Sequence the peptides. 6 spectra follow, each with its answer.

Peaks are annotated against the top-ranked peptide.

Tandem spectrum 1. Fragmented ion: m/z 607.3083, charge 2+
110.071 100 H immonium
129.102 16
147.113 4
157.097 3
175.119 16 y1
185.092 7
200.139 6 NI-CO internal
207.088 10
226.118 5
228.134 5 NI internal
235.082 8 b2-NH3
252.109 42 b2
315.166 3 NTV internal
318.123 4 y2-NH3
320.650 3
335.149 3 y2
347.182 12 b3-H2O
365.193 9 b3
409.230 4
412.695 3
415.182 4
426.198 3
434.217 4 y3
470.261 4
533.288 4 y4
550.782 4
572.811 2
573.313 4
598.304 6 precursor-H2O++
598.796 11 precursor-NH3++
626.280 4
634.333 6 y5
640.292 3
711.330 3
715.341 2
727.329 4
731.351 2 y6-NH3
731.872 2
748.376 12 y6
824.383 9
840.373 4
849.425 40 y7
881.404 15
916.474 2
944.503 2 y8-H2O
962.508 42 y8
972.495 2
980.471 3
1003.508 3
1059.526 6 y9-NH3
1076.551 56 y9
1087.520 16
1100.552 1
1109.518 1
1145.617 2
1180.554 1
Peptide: HNITNTVVC(cam)R
Confidence: 0.99
Could also be: none
Matched intensity: 72%; Protein: Oxysterol-binding protein-related protein 11 (OSBPL11, Q9BXB4); Position in protein: 621-630; Species: Homo sapiens; Measured neutral mass: 1212.602 Da

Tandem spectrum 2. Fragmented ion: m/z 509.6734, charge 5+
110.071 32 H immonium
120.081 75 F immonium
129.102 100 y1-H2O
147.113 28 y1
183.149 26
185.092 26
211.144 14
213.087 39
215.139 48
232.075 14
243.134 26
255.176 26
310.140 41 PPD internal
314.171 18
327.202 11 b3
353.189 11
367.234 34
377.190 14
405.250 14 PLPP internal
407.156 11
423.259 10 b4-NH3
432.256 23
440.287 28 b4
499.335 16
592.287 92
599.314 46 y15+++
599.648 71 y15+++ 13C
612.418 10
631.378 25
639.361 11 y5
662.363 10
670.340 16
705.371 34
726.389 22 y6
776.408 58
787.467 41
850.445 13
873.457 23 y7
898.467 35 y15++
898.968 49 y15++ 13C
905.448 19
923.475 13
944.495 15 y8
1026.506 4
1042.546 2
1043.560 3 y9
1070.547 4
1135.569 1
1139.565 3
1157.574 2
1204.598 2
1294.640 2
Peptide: TKPLPPDPPRLEC(cam)VAFSHQNLK
Confidence: 0.90
Could also be: none
Matched intensity: 47%; Protein: Fibronectin type-III domain-containing protein 3A (FNDC3A, Q9Y2H6); Position in protein: 947-968; Species: Homo sapiens; Measured neutral mass: 2543.331 Da

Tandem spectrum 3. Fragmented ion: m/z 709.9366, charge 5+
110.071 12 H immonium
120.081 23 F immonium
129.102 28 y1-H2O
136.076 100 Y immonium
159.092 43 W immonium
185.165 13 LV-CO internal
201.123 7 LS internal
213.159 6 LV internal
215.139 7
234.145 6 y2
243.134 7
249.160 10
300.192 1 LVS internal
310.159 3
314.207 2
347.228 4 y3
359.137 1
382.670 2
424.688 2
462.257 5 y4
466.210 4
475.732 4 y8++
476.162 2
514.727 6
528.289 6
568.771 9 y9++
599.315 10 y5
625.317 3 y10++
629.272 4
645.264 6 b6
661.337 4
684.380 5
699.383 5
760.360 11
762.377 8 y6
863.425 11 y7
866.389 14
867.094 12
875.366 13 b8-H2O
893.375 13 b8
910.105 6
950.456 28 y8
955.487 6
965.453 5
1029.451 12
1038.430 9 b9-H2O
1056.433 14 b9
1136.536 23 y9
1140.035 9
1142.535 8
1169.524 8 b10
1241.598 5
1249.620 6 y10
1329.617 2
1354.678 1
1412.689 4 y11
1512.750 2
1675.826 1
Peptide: ASFSHDFTYLVSGSEDKYVYIWSTYHDLSK
Confidence: 0.90
Could also be: none
Matched intensity: 72%; Protein: WD repeat-containing protein 44 (WDR44, Q5JSH3); Position in protein: 792-821; Species: Homo sapiens; Measured neutral mass: 3544.647 Da

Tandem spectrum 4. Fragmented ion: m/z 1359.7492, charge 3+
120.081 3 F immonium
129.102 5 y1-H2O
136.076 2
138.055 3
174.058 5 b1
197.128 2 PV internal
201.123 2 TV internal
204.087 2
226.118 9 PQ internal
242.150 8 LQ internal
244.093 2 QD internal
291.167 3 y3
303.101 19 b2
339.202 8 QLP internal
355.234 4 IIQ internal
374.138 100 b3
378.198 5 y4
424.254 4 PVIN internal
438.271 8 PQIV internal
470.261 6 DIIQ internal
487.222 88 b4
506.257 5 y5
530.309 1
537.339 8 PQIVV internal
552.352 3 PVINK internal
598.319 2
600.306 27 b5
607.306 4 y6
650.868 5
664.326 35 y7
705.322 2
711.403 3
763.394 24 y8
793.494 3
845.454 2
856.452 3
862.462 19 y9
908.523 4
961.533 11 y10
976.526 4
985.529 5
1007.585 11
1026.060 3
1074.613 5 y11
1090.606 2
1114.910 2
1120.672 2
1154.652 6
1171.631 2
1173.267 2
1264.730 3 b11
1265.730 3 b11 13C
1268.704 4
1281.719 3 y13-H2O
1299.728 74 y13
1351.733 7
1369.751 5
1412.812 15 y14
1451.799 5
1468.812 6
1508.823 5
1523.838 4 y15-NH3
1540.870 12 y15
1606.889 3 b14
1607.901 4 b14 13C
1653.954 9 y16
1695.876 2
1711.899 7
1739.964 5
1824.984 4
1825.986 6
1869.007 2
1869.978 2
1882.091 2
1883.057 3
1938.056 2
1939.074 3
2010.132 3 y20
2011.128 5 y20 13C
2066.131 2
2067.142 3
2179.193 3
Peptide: (ac)-MEALIPVINKLQDVFNTVGADIIQLPQIVVVGTQSSGK
Confidence: 0.99
Could also be: none
Matched intensity: 79%; Protein: Dynamin-1-like protein (DNM1L, O00429); Position in protein: 1-38; Species: Homo sapiens; Measured neutral mass: 4076.226 Da

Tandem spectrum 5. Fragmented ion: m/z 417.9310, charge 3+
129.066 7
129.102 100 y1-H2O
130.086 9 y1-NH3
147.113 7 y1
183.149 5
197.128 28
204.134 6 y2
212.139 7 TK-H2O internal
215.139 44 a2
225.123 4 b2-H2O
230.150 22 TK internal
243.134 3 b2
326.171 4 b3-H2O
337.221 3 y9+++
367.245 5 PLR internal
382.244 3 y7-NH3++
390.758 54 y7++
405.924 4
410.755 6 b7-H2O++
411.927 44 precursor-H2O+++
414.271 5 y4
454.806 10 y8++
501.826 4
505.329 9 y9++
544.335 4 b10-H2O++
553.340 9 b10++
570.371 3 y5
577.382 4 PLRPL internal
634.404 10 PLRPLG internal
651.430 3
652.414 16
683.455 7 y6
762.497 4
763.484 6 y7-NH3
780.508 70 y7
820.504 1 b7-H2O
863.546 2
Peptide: EITKPLRPLGK
Confidence: 0.99
Could also be: none
Matched intensity: 87%; Protein: Eukaryotic translation initiation factor 4 gamma 1 (EIF4G1, Q04637); Position in protein: 1361-1371; Species: Homo sapiens; Measured neutral mass: 1250.771 Da

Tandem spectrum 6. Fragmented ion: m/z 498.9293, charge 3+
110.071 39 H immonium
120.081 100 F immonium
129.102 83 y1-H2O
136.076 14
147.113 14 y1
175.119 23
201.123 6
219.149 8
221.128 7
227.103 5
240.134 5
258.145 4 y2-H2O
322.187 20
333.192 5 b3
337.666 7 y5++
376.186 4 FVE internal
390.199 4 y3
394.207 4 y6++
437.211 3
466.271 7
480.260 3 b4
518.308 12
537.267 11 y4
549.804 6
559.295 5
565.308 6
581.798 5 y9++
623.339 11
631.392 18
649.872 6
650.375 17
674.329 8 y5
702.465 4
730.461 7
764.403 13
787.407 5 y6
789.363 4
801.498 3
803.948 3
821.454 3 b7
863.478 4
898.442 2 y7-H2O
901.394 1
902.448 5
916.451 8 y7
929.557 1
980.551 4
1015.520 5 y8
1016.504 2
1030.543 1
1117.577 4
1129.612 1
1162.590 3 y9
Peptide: FGKFVEIHFNEK
Confidence: 0.99
Could also be: none
Matched intensity: 57%; Protein: Unconventional myosin-VI (MYO6, Q9UM54); Position in protein: 206-217; Species: Homo sapiens; Measured neutral mass: 1493.766 Da

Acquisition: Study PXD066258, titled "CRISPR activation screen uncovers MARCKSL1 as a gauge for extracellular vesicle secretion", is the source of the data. The sample is from Homo sapiens. TurboID streptavidin pull-down gel bands; reduction, alkylation, in-gel trypsin digestion. Proteins were cut into peptides with trypsin. The technique used to fragment the peptides was HCD.